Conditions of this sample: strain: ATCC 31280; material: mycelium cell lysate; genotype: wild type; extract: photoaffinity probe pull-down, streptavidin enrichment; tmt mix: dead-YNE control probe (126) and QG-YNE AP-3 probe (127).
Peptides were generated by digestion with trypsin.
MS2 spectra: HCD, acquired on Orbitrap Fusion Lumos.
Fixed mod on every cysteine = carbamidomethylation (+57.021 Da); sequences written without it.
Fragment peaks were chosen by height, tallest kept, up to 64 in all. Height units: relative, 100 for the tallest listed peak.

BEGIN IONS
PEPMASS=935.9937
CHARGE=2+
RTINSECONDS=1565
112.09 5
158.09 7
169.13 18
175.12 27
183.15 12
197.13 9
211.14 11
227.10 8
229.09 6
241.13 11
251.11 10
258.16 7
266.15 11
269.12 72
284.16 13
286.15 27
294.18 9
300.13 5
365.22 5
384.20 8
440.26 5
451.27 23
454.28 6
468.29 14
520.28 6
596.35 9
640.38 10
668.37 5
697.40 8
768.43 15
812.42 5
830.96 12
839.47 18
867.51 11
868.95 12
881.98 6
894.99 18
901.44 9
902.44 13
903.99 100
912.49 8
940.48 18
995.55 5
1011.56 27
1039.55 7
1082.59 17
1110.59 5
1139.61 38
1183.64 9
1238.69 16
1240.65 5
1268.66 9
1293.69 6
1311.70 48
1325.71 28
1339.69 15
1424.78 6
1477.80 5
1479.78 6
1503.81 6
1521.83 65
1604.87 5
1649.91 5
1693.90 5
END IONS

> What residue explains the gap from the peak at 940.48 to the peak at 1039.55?
The spacing comes out at 99.07. That corresponds to valine (V), residue mass 99.07.

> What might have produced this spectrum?
  ERPVSVGSQVATGAPLM(ox)R - 99%

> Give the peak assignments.
112.09 = R-NH3 immonium | 158.09 = y_1-NH3 | 175.12 = y_1 | 258.16 = a_2 | 266.15 = int. PVS-H2O | 269.12 = b_2-NH3 | 284.16 = int. PVS | 286.15 = b_2 | 468.29 = y_4-CH4SO | 520.28 = b_10^2 | 596.35 = y_6-CH4SO | 640.38 = a_6 | 668.37 = b_6 | 697.40 = y_7-CH4SO | 768.43 = y_8-CH4SO | 812.42 = b_8 | 867.51 = y_9-CH4SO | 903.99 = prec-CH4SO^2 | 912.49 = a_9 | 940.48 = b_9 | 1011.56 = a_10 | 1039.55 = b_10 | 1082.59 = a_11 | 1110.59 = b_11 | 1139.61 = y_12-CH4SO | 1238.69 = y_13-CH4SO | 1240.65 = a_13 | 1268.66 = b_13 | 1311.70 = a_14 | 1325.71 = y_14-CH4SO | 1339.69 = b_14 | 1424.78 = y_15-CH4SO | 1521.83 = y_16-CH4SO

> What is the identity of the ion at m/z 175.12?
What appears at m/z 175.12 is y_1, namely the last residue (R), charge 1+.

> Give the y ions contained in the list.
y1.

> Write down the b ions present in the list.
b2, b6, b8, b9, b10, b11, b13 and b14.

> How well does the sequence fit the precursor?
The calculated value is m/z 935.9938, and the resulting error is -0.1 ppm.